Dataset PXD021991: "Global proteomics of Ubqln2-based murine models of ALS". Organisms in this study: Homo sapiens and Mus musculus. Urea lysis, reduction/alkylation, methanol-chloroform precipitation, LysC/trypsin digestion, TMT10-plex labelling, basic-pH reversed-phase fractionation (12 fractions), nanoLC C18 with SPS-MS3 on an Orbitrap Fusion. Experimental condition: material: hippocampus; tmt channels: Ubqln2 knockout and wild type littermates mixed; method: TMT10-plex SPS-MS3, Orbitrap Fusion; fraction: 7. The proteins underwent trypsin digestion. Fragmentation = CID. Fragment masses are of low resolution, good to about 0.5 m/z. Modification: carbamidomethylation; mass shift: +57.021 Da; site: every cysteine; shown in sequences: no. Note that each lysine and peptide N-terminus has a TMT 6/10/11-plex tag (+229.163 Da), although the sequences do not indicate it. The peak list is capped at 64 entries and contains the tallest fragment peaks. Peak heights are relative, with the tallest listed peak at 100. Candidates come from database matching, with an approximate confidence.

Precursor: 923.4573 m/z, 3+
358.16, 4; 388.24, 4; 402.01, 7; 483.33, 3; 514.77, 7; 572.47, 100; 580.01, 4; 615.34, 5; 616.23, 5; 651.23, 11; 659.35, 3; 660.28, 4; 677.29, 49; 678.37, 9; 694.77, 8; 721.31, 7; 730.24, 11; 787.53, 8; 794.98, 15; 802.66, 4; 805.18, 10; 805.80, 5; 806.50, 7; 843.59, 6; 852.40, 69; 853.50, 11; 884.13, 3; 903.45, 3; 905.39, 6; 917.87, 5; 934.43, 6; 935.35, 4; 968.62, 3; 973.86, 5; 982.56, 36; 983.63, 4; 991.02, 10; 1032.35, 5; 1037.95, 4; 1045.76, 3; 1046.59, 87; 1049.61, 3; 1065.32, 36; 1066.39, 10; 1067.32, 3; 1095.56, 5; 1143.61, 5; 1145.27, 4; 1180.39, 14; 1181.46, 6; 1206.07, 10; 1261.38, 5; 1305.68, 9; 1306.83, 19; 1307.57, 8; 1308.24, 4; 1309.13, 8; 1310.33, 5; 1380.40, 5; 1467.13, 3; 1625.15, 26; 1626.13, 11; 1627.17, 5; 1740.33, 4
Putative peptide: QSKPEDSASAEDMEQPPGPGPR 0.99
Modified residues: only the fixed ones
Error: +0.4 ppm
Backbone bonds with an ion: 12 of 21
Neutral mass: 2767.350 Da
Order not fixed by the main ion series: S2-E5, S7-A8, P17-R22
Fragment assignments:
358.16	b1
514.77	b5++
572.47	b6++
580.01	y6
651.23	b8++
660.28	y7-NH3
677.29	y7
678.37	y7 isotope
694.77	b9++
730.24	b10++
794.98	b11++
805.18	y8
852.40	b12++
917.87	b13++
934.43	y9
982.56	b14++
1046.59	b15++
1065.32	y10
1066.39	y10 isotope
1180.39	y11
1181.46	y11 isotope
1206.07	y21++
1380.40	y13